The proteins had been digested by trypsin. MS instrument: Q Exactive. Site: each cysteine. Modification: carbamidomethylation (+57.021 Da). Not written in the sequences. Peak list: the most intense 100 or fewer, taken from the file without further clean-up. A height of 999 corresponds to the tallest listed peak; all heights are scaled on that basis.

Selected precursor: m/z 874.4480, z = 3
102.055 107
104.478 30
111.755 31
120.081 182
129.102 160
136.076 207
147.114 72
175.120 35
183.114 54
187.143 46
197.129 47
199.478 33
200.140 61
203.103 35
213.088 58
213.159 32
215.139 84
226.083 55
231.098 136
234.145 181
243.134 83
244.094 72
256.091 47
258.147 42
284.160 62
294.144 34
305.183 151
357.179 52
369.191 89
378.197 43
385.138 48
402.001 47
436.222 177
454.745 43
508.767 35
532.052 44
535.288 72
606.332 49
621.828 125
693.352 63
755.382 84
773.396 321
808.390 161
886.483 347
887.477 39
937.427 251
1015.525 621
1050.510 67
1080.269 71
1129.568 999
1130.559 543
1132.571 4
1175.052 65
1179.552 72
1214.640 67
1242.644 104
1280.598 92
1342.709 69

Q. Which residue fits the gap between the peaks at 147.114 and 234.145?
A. The spacing of 87.031 matches serine (S), whose residue mass is 87.032.

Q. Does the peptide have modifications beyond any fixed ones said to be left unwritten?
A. Negative.

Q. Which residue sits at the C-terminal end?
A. It is lysine (K).

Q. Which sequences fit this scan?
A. RPVSMTTIENIVTEIEDSAVMASK
Confidence in the match: near certain

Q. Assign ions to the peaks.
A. 147.114 -> y_1 | 234.145 -> y_2 | 305.183 -> y_3 | 436.222 -> y_4 | 535.288 -> y_5 | 606.332 -> y_6 | 693.352 -> y_7 | 808.390 -> y_8 | 937.427 -> y_9 | 1050.510 -> y_10 | 1179.552 -> y_11 | 1280.598 -> y_12 | 773.396 -> b_7 | 886.483 -> b_8 | 1015.525 -> b_9 | 1129.568 -> b_10 | 1242.644 -> b_11 | 621.828 -> b_11^2 | 129.102 -> y_1-H2O | 755.382 -> b_7-H2O | 378.197 -> b_7-H2O^2 | 187.143 -> int. TI-CO | 197.129 -> int. PV | 203.103 -> int. TT | 213.088 -> int. TE-H2O | 213.159 -> int. IV | 215.139 -> int. TI | 226.083 -> int. EN-H2O | 231.098 -> int. TE | 243.134 -> int. IE | 244.094 -> int. EN | 258.147 -> int. SAV | 284.160 -> int. PVS | 357.179 -> int. IEN | 102.055 -> E immonium

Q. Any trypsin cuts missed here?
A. Count: 0.

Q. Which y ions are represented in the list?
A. y1, y2, y3, y4, y5, y6, y7, y8, y9, y10, y11 and y12.

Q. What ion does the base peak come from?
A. The signal at m/z 1129.568 corresponds to b_10, namely the first 10 residues (RPVSMTTIEN), charge 1+.